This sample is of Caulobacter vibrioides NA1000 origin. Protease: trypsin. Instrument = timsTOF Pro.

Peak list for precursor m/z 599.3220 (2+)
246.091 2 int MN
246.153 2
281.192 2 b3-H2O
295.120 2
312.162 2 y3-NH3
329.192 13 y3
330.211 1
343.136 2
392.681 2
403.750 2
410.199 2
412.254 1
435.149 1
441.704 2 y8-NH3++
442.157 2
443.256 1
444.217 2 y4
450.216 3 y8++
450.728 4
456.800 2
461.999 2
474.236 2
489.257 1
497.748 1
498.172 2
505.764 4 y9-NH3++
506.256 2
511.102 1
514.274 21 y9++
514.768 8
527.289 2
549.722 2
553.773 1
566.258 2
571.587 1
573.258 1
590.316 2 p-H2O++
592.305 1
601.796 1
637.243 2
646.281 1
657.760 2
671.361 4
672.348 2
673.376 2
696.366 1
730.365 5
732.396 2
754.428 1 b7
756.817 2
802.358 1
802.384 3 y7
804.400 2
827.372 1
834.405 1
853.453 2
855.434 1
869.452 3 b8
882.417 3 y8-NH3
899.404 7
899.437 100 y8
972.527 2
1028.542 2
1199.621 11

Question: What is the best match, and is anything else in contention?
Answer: GLKPMNLDGPR (confidence 99%)

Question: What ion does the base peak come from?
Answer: Ion: y8. m/z: 899.437. Corresponds to the last 8 residues (PMNLDGPR), charge 1+.